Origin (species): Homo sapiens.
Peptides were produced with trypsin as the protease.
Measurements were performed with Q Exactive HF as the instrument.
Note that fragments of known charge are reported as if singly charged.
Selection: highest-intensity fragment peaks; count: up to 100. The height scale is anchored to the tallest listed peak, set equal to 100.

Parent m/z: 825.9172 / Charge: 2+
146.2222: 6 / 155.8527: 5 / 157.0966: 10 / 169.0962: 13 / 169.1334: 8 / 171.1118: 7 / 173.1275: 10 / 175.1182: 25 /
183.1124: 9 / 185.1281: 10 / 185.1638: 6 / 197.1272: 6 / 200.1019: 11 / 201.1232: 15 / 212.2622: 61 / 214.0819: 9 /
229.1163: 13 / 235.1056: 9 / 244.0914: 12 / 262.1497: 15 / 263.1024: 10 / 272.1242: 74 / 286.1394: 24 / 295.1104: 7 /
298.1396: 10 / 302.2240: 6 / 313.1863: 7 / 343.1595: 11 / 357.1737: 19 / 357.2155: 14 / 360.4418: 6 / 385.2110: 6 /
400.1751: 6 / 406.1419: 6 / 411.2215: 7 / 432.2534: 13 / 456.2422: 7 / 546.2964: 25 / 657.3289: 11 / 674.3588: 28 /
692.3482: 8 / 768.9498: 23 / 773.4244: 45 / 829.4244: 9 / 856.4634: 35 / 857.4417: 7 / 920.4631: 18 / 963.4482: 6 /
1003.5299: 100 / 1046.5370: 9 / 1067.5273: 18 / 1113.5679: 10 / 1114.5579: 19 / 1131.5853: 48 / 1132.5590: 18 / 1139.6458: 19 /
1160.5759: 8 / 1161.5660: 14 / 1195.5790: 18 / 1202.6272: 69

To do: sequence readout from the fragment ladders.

With m/z 825.9172 and charge 2+, the precursor has a neutral mass of 1649.820 Da.

y series, C-terminal residue first, counted from water plus a proton (19.018):
y1 175.1182: +156.1004 = R
y2 262.1497: +87.0315 = S
y4 432.2534: +170.1037 = a gap that may be A + V, or G + L/I (this step gives no order)
y5 546.2964: +114.0430 = N
y6 674.3588: +128.0624 = Q
y7 773.4244: +99.0656 = V
y8 920.4631: +147.0387 = M(+15.99)
y9 1067.5273: +147.0642 = F
y10 1195.5790: +128.0517 = Q
From the final y ion to the full peptide (MH+): 455.25 = a stretch of undetermined residues

b-ion series, N-terminus onward, starting at 1.007 (a proton):
b 157.0966: +156.0893 = a gap that may be R, or G + V (this step gives no order)
b 272.1242: +115.0276 = D
b 385.2110: +113.0868 = L/I
b 456.2422: +71.0312 = A

What the steps support is [156.0893]DLAQFM[+15.9949]VQN[170.1037]SR; they leave the rest open. L is written for L/I.

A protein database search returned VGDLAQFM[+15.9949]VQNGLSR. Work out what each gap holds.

Gap 156.0893 -> VG (156.090)
Gap 170.1037 -> GL (170.106)
The whole peptide comes to 1649.820 Da, against 1649.820 measured.

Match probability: 99%
Peaks accounted for: 1003.5299 = y9-CH4SO+, 272.1242 = b3+, 1202.6272 = y11-CH4SO+, 1131.5853 = y10-CH4SO+, 773.4244 = y7+, 856.4634 = y8-CH4SO+, 674.3588 = y6+, 546.2964 = y5+, 175.1182 = y1+, 286.1394 = internal-GDL, 357.1737 = internal-GDLA, 920.4631 = y8+, 1067.5273 = y9+, 1195.5790 = y10+, 262.1497 = y2+, 432.2534 = y4+, 657.3289 = y6-NH3+, 157.0966 = b2+, 456.2422 = b5+, 313.1863 = internal-LAQ, 385.2110 = b4+